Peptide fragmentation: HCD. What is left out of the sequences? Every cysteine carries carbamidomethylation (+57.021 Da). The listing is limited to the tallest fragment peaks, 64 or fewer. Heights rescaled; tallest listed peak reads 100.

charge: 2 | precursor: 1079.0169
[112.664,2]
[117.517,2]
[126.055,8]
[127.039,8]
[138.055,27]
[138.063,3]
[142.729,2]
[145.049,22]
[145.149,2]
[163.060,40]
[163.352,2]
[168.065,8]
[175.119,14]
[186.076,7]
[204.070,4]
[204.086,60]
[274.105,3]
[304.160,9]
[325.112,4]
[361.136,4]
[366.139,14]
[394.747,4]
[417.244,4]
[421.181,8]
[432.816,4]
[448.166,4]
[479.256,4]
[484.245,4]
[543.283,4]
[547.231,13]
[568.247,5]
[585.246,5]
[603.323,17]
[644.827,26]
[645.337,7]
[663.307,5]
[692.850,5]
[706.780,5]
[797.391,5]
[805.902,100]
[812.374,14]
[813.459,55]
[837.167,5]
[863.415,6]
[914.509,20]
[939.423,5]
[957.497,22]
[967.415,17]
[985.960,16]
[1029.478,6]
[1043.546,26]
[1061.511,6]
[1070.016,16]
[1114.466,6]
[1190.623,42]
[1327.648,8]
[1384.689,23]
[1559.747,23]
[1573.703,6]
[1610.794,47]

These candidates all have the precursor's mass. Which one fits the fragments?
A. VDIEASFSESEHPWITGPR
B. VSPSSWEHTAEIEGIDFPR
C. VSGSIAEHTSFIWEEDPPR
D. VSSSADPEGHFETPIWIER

D, peptide VSSSADPEGHFETPIWIER.

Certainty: very strong
Fragment annotation:
  175.119 y1
  304.160 y2
  417.244 y3
  603.323 y4
  813.459 y6
  914.509 y7
  1043.546 y8
  1190.623 y9
  1384.689 y11
  692.850 y11^2
  1610.794 y13
  805.902 y13^2
  863.415 y14^2
  985.960 y17^2
  1029.478 y18^2
  547.231 b6
  967.415 b10
  1114.466 b11
  797.391 y13-NH3^2
  1070.016 precursor-H2O^2
  361.136 int SSAD
  421.181 int PEGH
  568.247 int PEGHF